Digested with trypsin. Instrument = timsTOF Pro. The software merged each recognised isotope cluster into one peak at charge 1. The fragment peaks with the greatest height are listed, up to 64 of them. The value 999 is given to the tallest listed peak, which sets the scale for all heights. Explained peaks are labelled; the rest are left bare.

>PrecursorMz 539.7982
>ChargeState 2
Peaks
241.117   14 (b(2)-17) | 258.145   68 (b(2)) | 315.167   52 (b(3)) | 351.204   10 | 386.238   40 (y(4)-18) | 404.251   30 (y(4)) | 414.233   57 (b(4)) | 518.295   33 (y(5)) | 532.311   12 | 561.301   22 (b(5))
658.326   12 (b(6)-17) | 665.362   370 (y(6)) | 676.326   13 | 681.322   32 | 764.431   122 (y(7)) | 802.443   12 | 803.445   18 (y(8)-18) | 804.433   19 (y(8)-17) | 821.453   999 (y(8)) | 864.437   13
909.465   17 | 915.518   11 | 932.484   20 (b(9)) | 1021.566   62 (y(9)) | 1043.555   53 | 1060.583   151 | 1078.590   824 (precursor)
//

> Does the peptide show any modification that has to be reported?
Yes. To report: lactylation on K2.

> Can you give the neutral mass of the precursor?
By the relation M = (m/z − 1.00728) × 2, M is 1077.582 Da.

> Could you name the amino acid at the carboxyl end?
It is lysine (K).

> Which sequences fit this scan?
1. GK(lac)GVFNSGLK | 0.90

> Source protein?
Succinate--CoA ligase [GDP-forming] subunit beta, mitochondrial (Suclg2, Q9Z2I8), residues 93 to 102.

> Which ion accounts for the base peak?
You are looking at y(8) at m/z 821.453, which corresponds to the last 8 residues (GVFNSGLK), charge 1+.

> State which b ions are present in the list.
b2, b3, b4, b5 and b9.